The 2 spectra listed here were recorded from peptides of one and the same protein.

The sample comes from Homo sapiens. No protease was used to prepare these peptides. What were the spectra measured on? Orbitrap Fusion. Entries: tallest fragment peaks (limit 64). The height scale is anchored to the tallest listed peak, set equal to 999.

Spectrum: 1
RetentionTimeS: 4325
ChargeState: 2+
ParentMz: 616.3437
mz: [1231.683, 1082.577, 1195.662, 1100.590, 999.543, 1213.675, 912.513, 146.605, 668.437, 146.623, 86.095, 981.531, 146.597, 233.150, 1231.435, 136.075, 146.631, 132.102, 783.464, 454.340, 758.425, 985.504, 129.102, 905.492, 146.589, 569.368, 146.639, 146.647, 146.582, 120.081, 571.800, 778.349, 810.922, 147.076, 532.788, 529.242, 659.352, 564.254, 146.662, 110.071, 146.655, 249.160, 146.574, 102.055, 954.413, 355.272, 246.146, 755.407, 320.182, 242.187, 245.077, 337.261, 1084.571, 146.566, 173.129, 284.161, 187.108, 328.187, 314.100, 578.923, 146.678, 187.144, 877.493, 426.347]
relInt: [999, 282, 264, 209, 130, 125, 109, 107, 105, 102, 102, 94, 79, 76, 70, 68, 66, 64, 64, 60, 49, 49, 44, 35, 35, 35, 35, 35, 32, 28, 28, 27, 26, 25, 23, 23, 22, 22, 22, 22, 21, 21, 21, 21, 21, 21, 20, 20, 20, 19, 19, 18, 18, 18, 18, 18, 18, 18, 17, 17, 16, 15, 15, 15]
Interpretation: KLLVDVDESTL [near certain, 99%]
Annotated peaks: 86.10 imm(L/I), 102.06 imm(E), 132.10 y1, 233.15 y2, 242.19 b2, 320.18 y3, 328.19 internal LVD, 337.26 b3-H2O, 355.27 b3, 426.35 a4, 454.34 b4, 564.25 y5, 569.37 b5, 668.44 b6, 778.35 y7, 783.46 b7, 912.51 b8, 981.53 b9-H2O, 999.54 b9, 1082.58 b10-H2O, 1100.59 b10, 1231.68 prec

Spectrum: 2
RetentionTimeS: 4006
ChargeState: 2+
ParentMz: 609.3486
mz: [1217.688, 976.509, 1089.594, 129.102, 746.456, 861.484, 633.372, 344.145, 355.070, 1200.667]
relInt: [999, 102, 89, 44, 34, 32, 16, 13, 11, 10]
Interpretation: KLDDLVRPYV [near certain, 99%]
Annotated peaks: 344.15 internal LDD, 633.37 y5, 746.46 y6, 861.48 y7, 976.51 y8, 1089.59 y9, 1217.69 prec

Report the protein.
Splicing factor 3B subunit 1 (SF3B1, O75533).

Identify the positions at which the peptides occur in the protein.
KLLVDVDESTL (477-487), KLDDLVRPYV (562-571).

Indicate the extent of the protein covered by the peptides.
Of the 1304 residues in the protein, the peptides cover 21, or 2%.